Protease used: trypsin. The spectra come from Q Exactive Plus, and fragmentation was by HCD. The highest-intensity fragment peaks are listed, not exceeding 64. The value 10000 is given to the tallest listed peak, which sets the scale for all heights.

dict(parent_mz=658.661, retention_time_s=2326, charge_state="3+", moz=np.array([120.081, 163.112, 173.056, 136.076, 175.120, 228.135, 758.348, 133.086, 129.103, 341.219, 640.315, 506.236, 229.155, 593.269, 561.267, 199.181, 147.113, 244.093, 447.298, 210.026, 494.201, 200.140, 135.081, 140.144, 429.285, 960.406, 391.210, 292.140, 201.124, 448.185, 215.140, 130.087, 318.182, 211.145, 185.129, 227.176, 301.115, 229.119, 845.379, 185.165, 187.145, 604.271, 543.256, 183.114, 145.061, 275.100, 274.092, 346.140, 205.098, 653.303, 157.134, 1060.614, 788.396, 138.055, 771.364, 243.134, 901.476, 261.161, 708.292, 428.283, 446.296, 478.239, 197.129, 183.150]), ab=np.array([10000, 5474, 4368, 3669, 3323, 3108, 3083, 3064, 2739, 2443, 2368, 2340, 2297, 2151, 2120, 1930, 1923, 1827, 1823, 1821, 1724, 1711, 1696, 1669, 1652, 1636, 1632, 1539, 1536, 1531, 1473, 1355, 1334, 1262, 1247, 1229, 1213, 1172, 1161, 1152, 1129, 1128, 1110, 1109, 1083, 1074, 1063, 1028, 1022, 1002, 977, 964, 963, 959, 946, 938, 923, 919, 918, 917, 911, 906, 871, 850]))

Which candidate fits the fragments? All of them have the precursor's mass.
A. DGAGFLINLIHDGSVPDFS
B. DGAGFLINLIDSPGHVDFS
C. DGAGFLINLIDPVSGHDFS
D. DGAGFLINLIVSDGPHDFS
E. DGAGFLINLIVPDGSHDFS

B fits best. How many b and y ions does each candidate match? 8 for A, 11 for B, 9 for C, 8 for D and 8 for E.

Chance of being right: 0.99
What each peak is:
| m/z | ion |
|---|---|
| 120.081 | immonium F |
| 145.061 | a2 |
| 173.056 | b2 |
| 244.093 | b3 |
| 292.140 | int(PGH) |
| 301.115 | b4 |
| 318.182 | int(GFL) |
| 341.219 | int(LIN) |
| 391.210 | int(PGHV) |
| 448.185 | b5 |
| 506.236 | int(PGHVD) |
| 543.256 | b6-H2O |
| 561.267 | b6 |
| 604.271 | y5 |
| 653.303 | int(PGHVDF) |
| 758.348 | y7 |
| 771.364 | b8-NH3 |
| 788.396 | b8 |
| 845.379 | y8 |
| 901.476 | b9 |
| 960.406 | y9 |